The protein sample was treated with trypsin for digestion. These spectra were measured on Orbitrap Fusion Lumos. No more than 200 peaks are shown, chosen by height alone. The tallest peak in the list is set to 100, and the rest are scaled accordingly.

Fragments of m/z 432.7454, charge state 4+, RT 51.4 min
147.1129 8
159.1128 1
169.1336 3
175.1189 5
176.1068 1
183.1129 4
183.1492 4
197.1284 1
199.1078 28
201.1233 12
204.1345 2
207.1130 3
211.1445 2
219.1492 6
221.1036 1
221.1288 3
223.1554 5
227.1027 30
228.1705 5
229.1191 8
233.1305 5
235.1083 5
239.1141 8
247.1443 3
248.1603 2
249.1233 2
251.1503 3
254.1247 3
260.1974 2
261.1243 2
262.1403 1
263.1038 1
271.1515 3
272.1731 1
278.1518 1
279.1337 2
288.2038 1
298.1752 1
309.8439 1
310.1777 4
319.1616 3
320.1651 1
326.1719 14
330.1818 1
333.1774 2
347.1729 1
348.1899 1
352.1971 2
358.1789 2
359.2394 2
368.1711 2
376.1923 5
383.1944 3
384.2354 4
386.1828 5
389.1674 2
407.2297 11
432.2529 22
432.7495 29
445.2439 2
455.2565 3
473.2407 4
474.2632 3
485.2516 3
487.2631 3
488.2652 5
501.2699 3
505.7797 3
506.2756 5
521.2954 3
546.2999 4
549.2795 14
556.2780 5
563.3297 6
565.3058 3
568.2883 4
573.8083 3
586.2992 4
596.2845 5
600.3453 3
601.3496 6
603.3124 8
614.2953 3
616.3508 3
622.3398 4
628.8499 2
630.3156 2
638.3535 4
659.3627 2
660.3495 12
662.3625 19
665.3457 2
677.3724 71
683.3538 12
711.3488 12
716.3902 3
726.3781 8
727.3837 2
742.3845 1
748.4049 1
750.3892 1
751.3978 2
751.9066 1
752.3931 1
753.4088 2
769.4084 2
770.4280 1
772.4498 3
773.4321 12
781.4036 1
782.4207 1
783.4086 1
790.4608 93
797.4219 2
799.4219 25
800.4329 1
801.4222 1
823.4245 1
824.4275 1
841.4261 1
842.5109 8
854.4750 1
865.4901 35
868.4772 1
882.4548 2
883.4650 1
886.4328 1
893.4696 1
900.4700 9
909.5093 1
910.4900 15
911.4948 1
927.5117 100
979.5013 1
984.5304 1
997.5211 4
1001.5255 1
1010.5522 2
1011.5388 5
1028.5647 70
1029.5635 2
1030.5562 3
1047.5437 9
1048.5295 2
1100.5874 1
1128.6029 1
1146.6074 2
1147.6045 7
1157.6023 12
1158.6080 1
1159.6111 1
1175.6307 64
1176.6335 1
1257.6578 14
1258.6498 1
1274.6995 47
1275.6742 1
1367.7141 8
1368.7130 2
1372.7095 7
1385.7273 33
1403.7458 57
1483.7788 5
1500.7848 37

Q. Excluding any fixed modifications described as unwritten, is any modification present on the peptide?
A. None.

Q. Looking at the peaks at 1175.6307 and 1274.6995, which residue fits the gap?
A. gap=99.0688; residue=valine (V); residue mass=99.0684

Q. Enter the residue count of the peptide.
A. Peptide length = 14 residues.

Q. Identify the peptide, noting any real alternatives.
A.
  VKPEVFTHINRPYK - 0.99

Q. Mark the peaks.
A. y1 +K (147.1129), y2 +Y (310.1777), y3 +P (407.2297), y4 +R (563.3297), y5 +N (677.3724), y6 +I (790.4608), y7 +H (927.5117), y7 3+ (309.8439), y8 +T (1028.5647), y9 +F (1175.6307), y10 +V (1274.6995), y11 +E (1403.7458), y12 +P (1500.7848), b2 +VK (228.1705), y4-NH3 (546.2999), y5-NH3 (660.3495), y6-NH3 (773.4321), y7-NH3 (910.4900), y8-H2O (1010.5522), y8-NH3 (1011.5388), y8-H2O 2+ (505.7797), y8-NH3 2+ (506.2756), y10-H2O 2+ (628.8499), y11-H2O (1385.7273), y12-NH3 (1483.7788), y12-NH3 2+ (742.3845), b2-NH3 (211.1445), b13-H2O 2+ (782.4207), PE-CO internal (199.1078), EV-CO internal (201.1233), VF-CO internal (219.1492), TH-H2O internal (221.1036), FT-CO internal (221.1288), HI-CO internal (223.1554), PE internal (227.1027), EV internal (229.1191), PY-CO internal (233.1305), TH internal (239.1141), VF internal (247.1443), FT internal (249.1233), HI internal (251.1503), PY internal (261.1243), NR internal (271.1515), PEV internal (326.1719), VFT-H2O internal (330.1818), VFT internal (348.1899), THI internal (352.1971), FTH-H2O internal (368.1711), INR internal (384.2354), FTH internal (386.1828), PEVF internal (473.2407), VFTH internal (485.2516), HINR internal (521.2954), PEVFTH internal (711.3488), y7-NH3 M+1 (911.4948), y8 M+1 (1029.5635), y9 M+1 (1176.6335)

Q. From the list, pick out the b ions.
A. b2.